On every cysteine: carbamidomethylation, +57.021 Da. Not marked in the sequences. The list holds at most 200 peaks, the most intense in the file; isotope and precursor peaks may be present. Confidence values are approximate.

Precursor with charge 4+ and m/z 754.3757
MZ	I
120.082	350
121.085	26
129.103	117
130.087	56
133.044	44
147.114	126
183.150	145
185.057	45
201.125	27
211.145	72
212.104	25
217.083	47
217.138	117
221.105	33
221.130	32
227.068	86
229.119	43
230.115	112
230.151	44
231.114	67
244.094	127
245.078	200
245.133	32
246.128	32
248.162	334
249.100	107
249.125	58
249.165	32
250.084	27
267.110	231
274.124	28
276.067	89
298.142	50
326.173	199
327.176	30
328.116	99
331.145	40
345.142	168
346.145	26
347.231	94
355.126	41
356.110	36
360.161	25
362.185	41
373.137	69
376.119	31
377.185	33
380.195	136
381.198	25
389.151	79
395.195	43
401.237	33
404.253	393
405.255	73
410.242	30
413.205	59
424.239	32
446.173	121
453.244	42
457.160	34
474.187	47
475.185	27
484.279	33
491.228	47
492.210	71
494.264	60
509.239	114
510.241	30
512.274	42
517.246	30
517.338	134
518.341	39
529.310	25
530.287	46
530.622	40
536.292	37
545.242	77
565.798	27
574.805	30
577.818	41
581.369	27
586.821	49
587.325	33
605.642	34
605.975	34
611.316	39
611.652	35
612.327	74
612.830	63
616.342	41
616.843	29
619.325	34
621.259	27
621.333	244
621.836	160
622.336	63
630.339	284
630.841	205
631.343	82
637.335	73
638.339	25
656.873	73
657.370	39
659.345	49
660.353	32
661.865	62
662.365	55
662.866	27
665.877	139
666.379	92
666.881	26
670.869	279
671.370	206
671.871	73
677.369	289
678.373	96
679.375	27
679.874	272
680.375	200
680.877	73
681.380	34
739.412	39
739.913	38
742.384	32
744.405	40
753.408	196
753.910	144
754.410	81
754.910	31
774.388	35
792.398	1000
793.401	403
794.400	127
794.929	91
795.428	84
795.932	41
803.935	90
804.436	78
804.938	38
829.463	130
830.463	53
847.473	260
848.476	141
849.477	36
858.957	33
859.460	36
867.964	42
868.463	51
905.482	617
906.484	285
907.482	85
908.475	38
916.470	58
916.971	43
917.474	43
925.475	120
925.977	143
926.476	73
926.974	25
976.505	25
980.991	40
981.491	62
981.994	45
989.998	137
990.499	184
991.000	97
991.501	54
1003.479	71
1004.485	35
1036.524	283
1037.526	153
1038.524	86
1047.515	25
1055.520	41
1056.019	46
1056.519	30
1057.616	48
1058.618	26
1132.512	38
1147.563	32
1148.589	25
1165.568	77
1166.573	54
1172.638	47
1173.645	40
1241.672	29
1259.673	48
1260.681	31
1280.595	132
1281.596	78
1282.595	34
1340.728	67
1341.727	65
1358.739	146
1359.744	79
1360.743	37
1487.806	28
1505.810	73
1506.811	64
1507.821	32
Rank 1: EHLEKPIPIDSVFTQDEMIDCIGVTK, almost certain, 99%
Chemical formula: C132H212N32O44S2; Error: -1.3 ppm; Cleavages seen: 22 of 25; From protein: 60S ribosomal protein L3 (LOC113506956, A0A7E5WYP5); Residues: 199-224; Order not fixed by the main ion series: E1-H2, P6-I7, P8-I9
Annotation:
imm F: 120.08
imm F 13C: 121.09
y1-H2O: 129.10
y1-NH3: 130.09
imm C(cam): 133.04
y1: 147.11
int(PI-CO): 183.15
int(VT): 201.13
int(PI): 211.15
int(TQ-H2O): 212.10
int(DE-CO): 217.08
int(MI-CO): 217.14
int(FT-CO): 221.13
int(DE-H2O): 227.07
int(ID): 229.12
int(TQ): 230.12
y2-H2O: 230.15
int(FT-H2O): 231.11
int(QD): 244.09
int(DE): 245.08
int(MI): 245.13
int(CI-CO): 246.13
y2: 248.16
b2-H2O: 249.10
int(FT): 249.13
y2 13C: 249.17
b2: 267.11
int(CI): 274.12
int(DC): 276.07
int(PID): 326.17
int(PID) 13C: 327.18
int(CIG): 331.15
int(TQD): 345.14
int(TQD) 13C: 346.15
y3: 347.23
int(QDE-H2O): 355.13
int(MID): 360.16
b3-H2O: 362.19
int(QDE): 373.14
int(DEM): 376.12
int(FTQ): 377.19
b3: 380.20
b3 13C: 381.20
int(IDC): 389.15
y4: 404.25
y4 13C: 405.26
int(PIDS): 413.21
b7 2+: 424.24
int(DCIG): 446.17
y8 2+: 453.24
int(TQDE): 474.19
b4-H2O: 491.23
int(FTQD): 492.21
b4: 509.24
b4 13C: 510.24
int(PIDSV): 512.27
y5: 517.34
y5 13C: 518.34
b9 2+: 529.31
b14 3+: 536.29
b10-H2O 2+: 577.82
b10 2+: 586.82
b10 2+ 13C: 587.33
b5-H2O: 619.33
b11-H2O 2+: 621.33
b11-H2O 2+ 13C: 621.84
b11-H2O 2+ 13C2: 622.34
b11 2+: 630.34
b11 2+ 13C: 630.84
b11 2+ 13C2: 631.34
b5: 637.34
b5 13C: 638.34
int(PIDSVF): 659.35
int(PIDSVF) 13C: 660.35
b12-H2O 2+: 670.87
b12-H2O 2+ 13C: 671.37
b12-H2O 2+ 13C2: 671.87
y6: 677.37
y6 13C: 678.37
y6 13C2: 679.38
b12 2+: 679.87
b12 2+ 13C: 680.38
b12 2+ 13C2: 680.88
b12 2+ 13C3: 681.38
b13-H2O 2+: 744.41
y7-H2O: 774.39
y7: 792.40
y7 13C: 793.40
y7 13C2: 794.40
b14-H2O 2+: 794.93
b14-H2O 2+ 13C: 795.43
b14-H2O 2+ 13C2: 795.93
b14 2+: 803.94
b14 2+ 13C: 804.44
b14 2+ 13C2: 804.94
b7-H2O: 829.46
b7-H2O 13C: 830.46
b7: 847.47
b7 13C: 848.48
b7 13C2: 849.48
b15-H2O 2+: 858.96
b15-H2O 2+ 13C: 859.46
b15 2+: 867.96
b15 2+ 13C: 868.46
y8: 905.48
y8 13C: 906.48
y8 13C2: 907.48
b16-H2O 2+: 916.47
b16-H2O 2+ 13C: 916.97
b16-H2O 2+ 13C2: 917.47
b16 2+: 925.48
b16 2+ 13C: 925.98
b16 2+ 13C2: 926.48
b16 2+ 13C3: 926.97
b17-H2O 2+: 980.99
b17-NH3 2+: 981.49
b17-NH3 2+ 13C: 981.99
b17 2+: 990.00
b17 2+ 13C: 990.50
b17 2+ 13C2: 991.00
b17 2+ 13C3: 991.50
y9: 1036.52
y9 13C: 1037.53
y9 13C2: 1038.52
b18 2+: 1055.52
b18 2+ 13C: 1056.02
b18 2+ 13C2: 1056.52
b9: 1057.62
b9 13C: 1058.62
y10-H2O: 1147.56
y10: 1165.57
y10 13C: 1166.57
b10: 1172.64
b10 13C: 1173.65
b11: 1259.67
b11 13C: 1260.68
y11: 1280.60
y11 13C: 1281.60
y11 13C2: 1282.60
b12-H2O: 1340.73
b12-H2O 13C: 1341.73
b12: 1358.74
b12 13C: 1359.74
b12 13C2: 1360.74
b13-H2O: 1487.81
b13: 1505.81
b13 13C: 1506.81
b13 13C2: 1507.82

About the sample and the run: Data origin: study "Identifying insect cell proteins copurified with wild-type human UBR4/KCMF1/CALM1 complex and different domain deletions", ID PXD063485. The sample derives from Trichoplusia ni. Experimental condition: strain: High Five cells; material: purified recombinant human UBR4/KCMF1/CALM1 complex with copurified insect proteins; extract: HisTrap affinity and size-exclusion purification. Protease: trypsin. Peptides were fragmented with HCD and the spectra were recorded on Orbitrap Exploris 480.